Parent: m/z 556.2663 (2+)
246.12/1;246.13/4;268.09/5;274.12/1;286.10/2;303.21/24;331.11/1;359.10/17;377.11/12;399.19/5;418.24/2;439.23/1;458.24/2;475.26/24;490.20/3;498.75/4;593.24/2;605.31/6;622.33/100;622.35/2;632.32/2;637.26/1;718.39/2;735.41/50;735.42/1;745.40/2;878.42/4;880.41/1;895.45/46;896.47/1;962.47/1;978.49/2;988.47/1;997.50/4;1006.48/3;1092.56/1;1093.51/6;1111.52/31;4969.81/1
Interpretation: DTC[Carbamidomethyl]IFGDKR
Reliability: near certain, 99%
Mods: carbamidomethylation on C3
Elemental formula: C46H74N14O16S
Calculated monoisotopic mass: 1110.5128 Da
Backbone bonds with an ion: 7 of 8
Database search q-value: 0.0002
Ions assigned: 246.13 C[Carbamidomethyl]I-CO internal, 274.12 C[Carbamidomethyl]I internal, 303.21 y2, 359.10 b3-H2O, 377.11 b3, 418.24 y3, 439.23 y7-H2O++, 458.24 y4-NH3, 475.26 y4, 490.20 b4, 498.75 y8++, 605.31 y5-NH3, 622.33 y5, 637.26 b5, 718.39 y6-NH3, 735.41 y6, 878.42 y7-NH3, 895.45 y7, 978.49 y8-H2O, 1111.52 parent

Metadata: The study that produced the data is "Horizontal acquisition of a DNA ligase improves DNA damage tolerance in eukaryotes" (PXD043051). The sample originates from Adineta vaga. Protease used: trypsin. The mass spectrometer used for acquisition was timsTOF Pro.